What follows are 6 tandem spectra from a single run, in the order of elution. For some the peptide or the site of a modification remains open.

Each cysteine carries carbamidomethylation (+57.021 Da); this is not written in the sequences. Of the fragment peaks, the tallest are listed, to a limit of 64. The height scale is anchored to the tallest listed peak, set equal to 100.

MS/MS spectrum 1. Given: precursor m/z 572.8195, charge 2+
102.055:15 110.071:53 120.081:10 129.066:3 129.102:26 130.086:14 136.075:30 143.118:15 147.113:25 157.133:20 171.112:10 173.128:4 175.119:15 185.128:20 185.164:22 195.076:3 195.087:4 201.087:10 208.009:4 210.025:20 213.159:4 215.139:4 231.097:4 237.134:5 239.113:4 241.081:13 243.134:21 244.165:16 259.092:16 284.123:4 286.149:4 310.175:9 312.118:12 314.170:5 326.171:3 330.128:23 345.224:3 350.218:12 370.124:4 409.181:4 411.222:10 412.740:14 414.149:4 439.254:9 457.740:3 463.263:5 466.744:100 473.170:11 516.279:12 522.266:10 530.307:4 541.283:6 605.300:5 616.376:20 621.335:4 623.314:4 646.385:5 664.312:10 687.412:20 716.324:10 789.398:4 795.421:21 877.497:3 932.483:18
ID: IVHGDVLTYK
Reliability: very strong
Protein: Dimethyladenosine transferase 1, mitochondrial (Tfb1m, Q8JZM0); Location: 107-116; Taxon: Mus musculus; Precursor neutral mass: 1143.624 Da
Labelled peaks:
110.071	Imm-H
129.102	y1-H2O
130.086	y1-NH3
136.075	Imm-Y
147.113	y1
185.164	a2
195.087	int. HG
213.159	b2
215.139	int. LT
237.134	int. VH
310.175	y2
350.218	b3
409.181	int. VHGD
411.222	y3
457.740	y8-H2O++
466.744	y8++
516.279	y9++
522.266	b5
621.335	b6
795.421	y7
932.483	y8

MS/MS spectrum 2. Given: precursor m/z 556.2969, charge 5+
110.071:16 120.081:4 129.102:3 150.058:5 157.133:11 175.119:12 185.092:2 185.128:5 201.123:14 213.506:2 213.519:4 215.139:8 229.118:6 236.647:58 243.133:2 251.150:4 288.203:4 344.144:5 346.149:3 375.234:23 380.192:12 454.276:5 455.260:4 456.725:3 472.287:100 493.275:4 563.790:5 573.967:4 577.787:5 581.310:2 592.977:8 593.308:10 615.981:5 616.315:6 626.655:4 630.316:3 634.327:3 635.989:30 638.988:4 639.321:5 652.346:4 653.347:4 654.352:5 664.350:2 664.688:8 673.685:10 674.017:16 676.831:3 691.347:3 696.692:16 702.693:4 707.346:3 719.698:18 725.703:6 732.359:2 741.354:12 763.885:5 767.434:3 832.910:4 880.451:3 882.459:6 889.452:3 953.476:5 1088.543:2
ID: LEHLSVSHNHLTTLHGELSSLPSLR
Reliability: very strong
Protein: Protein flightless-1 homolog (Flii, Q9JJ28); Location: 58-82; Taxon: Mus musculus; Precursor neutral mass: 2776.448 Da
Labelled peaks:
110.071	Imm-H
175.119	y1
185.092	int. PS
201.123	int. LS
215.139	a2
236.647	y4++
243.133	b2
251.150	int. HL
288.203	y2
375.234	y3
380.192	b3
454.276	y4-H2O
455.260	y4-NH3
472.287	y4
493.275	b4
573.967	b15+++
577.787	b10++
592.977	b16+++
593.308	b16+++ iso1
634.327	b11++
635.989	b17+++
673.685	b18+++
674.017	b18+++ iso1
702.693	b19+++
880.451	b16-NH3++
953.476	b17++
1088.543	b20-NH3++

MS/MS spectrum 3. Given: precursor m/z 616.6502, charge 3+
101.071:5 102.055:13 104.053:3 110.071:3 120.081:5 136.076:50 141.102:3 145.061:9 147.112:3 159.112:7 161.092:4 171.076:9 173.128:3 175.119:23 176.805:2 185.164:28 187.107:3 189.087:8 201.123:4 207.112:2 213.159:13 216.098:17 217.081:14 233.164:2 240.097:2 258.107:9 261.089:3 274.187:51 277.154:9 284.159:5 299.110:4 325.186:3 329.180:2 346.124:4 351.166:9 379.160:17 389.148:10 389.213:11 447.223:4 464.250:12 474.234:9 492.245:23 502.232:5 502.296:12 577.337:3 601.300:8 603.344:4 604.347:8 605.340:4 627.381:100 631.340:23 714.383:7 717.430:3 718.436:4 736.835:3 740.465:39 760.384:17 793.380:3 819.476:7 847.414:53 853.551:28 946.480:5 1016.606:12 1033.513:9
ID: VLMEQLTSVSEELDVR
Reliability: very strong
Protein: Unconventional myosin-Va (Myo5a, Q99104); Location: 1247-1262; Taxon: Mus musculus; Precursor neutral mass: 1846.929 Da
Labelled peaks:
101.071	Imm-Q
102.055	Imm-E
104.053	Imm-M
175.119	y1
185.164	a2
213.159	b2
274.187	y2
346.124	int. SEE
389.148	int. MEQ
389.213	y3
502.232	int. LMEQ
502.296	y4
601.300	b5
631.340	y5
714.383	b6
760.384	y6
847.414	y7
946.480	y8
1033.513	y9

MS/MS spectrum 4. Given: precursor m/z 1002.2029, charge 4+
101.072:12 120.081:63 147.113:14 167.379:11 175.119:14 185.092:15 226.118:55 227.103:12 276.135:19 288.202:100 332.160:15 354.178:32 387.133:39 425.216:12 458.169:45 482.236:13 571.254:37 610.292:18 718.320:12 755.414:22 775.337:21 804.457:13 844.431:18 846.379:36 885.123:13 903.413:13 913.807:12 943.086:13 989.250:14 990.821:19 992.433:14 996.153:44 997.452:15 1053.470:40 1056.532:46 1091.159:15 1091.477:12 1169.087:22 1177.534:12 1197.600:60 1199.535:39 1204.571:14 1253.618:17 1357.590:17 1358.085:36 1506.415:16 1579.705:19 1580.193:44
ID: CPEALFQPSFLGMESCGIHETTFNSIM(+15.99)KCDVDIR
Reliability: weak
Also possible: CPEALFQPSFLGM(+15.99)ESCGIHETTFNSIMKCDVDIR (very weak)
Precursor neutral mass: 4004.782 Da
Labelled peaks for the first candidate:
101.072	Imm-Q
120.081	Imm-F
175.119	y1
288.202	y2
332.160	int. PSF
387.133	b3
458.169	b4
571.254	b5
718.320	b6
846.379	b7
1177.534	b10

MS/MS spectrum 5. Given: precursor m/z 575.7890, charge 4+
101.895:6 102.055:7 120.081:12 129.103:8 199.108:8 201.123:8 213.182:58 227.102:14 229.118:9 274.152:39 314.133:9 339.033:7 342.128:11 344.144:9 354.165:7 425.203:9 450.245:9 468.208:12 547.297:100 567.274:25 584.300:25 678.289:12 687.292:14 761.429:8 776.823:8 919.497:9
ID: QLENVLDDLDPESATLPAGFR
Reliability: strong
Protein: Tropomodulin-2 (Tmod2, Q9JKK7); Location: 31-51; Taxon: Mus musculus; Precursor neutral mass: 2299.127 Da
Labelled peaks:
102.055	Imm-E
120.081	Imm-F
199.108	int. PE-CO
201.123	int. LD-CO
227.102	int. PE
229.118	int. LD
274.152	y5++
314.133	int. PES
342.128	int. DPE
344.144	int. LDD
354.165	b3-NH3
450.245	y4
468.208	b4-NH3
547.297	y5
567.274	b5-NH3
584.300	b5
761.429	y7
919.497	y9

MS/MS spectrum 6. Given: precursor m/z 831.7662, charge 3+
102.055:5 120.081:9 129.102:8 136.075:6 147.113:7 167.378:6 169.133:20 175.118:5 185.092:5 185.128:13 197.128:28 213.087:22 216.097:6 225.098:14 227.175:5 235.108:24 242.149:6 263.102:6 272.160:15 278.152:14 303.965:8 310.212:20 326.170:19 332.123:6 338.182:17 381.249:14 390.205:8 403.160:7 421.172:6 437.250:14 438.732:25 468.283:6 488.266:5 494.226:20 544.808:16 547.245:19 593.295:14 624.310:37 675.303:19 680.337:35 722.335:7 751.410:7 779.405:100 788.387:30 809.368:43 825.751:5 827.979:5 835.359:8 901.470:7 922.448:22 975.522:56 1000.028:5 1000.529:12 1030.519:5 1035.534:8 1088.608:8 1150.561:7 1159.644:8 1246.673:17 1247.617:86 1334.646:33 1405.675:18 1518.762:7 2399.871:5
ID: SHLVNEVPVLASPDLLSEVSEMK
Reliability: very strong
Protein: Ankyrin-2 (Ank2, Q8C8R3); Location: 1456-1478; Taxon: Mus musculus; Precursor neutral mass: 2492.277 Da
Labelled peaks:
102.055	Imm-E
129.102	y1-H2O
147.113	y1
169.133	int. VP-CO
185.092	int. SP
185.128	int. LA
197.128	int. VP
213.087	int. PD
225.098	b2
227.175	int. LL
272.160	int. LAS
278.152	y2
310.212	int. PVL
326.170	int. EVP
338.182	b3
381.249	int. PVLA
390.205	b7++
437.250	b4
438.732	b8++
468.283	int. PVLAS
488.266	b9++
494.226	y4
544.808	b10++
593.295	y5
624.310	y11++
680.337	b6
722.335	y6
751.410	a7
779.405	b7
809.368	y7
922.448	y8
975.522	b9
1000.529	b19++
1035.534	y9
1088.608	b10
1150.561	y10
1159.644	b11
1246.673	b12
1247.617	y11
1334.646	y12
1405.675	y13
1518.762	y14
Another precursor seems to contribute: DFSALESQLQDTQELLQEENR, charge 3, m/z 831.73; its peaks: y1 175.118, b2 263.102, b4 421.172, y4 547.245, y5 675.303, y6 788.387, y7 901.470, y8 1030.519

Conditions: The sample is from Mus musculus. Sample conditions: material: brain lysate; extract: RNA pulldown eluate (biotin elution). Protease: trypsin. What were the spectra measured on? Q Exactive HF.